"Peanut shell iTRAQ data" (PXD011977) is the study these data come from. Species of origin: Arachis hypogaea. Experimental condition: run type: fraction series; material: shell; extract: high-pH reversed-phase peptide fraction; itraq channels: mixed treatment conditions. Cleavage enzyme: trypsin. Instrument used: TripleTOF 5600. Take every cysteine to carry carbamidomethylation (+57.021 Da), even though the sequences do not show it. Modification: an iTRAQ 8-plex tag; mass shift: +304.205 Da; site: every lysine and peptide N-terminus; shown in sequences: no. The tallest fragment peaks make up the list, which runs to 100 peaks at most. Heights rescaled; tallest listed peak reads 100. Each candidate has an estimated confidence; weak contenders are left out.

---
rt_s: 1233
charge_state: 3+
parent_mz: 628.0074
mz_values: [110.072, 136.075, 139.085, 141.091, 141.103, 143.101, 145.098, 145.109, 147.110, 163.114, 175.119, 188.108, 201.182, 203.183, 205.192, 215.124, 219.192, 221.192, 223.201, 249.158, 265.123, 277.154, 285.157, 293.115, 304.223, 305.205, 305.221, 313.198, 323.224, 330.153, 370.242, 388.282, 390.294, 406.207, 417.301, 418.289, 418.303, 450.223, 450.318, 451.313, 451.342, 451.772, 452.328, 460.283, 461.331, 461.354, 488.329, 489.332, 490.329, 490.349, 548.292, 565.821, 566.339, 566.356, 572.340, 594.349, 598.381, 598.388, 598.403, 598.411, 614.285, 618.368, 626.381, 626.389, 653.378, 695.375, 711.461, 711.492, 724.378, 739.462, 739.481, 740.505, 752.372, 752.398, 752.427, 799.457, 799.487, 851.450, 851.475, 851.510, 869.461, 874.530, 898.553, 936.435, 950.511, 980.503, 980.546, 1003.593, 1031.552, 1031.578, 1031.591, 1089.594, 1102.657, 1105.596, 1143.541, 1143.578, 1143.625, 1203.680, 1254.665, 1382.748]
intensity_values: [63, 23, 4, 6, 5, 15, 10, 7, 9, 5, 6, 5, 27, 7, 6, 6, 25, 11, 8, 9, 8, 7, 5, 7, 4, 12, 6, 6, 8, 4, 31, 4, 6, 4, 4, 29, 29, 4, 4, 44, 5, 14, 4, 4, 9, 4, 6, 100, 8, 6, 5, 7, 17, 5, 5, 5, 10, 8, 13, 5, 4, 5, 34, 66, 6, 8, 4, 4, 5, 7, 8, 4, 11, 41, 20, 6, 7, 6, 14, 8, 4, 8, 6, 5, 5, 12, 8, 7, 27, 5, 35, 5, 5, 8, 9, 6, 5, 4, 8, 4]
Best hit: LAHLYEVGEDK (confident)
Mods: only the fixed ones | Precursor error: -24.1 ppm | Matched intensity: 48% | Bonds covered: 10 of 10 | Stretches of unproven order: none
Labelled peaks:
| m/z | ion |
|---|---|
| 489.332 | b2 |
| 626.389 | b3 |
| 110.072 | imm(H) |
| 451.313 | y1 |
| 752.398 | y4 |
| 370.242 | b4(2+) |
| 418.303 | b1 |
| 136.075 | imm(Y) |
| 566.339 | y2 |
| 851.475 | y5 |
| 451.772 | b5(2+) |
| 598.403 | a3 |
| 980.503 | y6 |
| 249.158 | internal-LY-CO |
| 461.331 | a2 |
| 695.375 | y3 |
| 739.481 | b4 |
| 490.329 | b2 isotope |
| 565.821 | b7(2+) |
| 1003.593 | a6 |
| 277.154 | internal-LY |
| 293.115 | internal-YE |
| 390.294 | a1 |
| 1143.578 | y7 |
| 1031.578 | b6 |
| 724.378 | y10-NH3(2+) |
| 594.349 | b8(2+) |